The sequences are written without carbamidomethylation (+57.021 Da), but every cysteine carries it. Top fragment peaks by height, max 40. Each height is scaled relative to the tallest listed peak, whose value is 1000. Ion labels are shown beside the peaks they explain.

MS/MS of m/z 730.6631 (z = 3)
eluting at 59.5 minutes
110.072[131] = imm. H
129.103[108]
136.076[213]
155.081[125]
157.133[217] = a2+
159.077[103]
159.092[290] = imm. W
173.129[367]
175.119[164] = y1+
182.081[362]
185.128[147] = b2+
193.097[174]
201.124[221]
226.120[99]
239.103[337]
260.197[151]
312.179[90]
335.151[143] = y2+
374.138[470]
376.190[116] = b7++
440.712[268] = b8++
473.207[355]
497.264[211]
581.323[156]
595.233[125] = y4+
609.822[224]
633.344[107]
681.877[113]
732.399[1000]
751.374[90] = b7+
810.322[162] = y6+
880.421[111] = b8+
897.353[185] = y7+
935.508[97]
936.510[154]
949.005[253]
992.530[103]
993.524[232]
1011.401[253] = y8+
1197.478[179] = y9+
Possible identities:
1) LADKDAHELWNSSQMECR [confident]
Molecular formula: C90H140N28O32S2
Precursor mass error: +2.0 ppm
Explained intensity: 31%
Bond coverage: 10 of 17
Observed mass: 2188.967 Da

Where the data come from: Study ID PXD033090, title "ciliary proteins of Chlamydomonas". Material from Chlamydomonas reinhardtii was analysed. The study asks how different transition zone proteins control the protein composition of cilia in Chlamydomonas reinhardtii. Cilia were isolated from wild type and three transition zone mutants (tctn1, cep290, nphp4) and profiled by label-free proteomics. Sample conditions: strain: 21gr (CC-1690, mt+); genotype: wild type; material: cilia. Enzyme: trypsin. Spectra were recorded on Q Exactive HF using HCD fragmentation.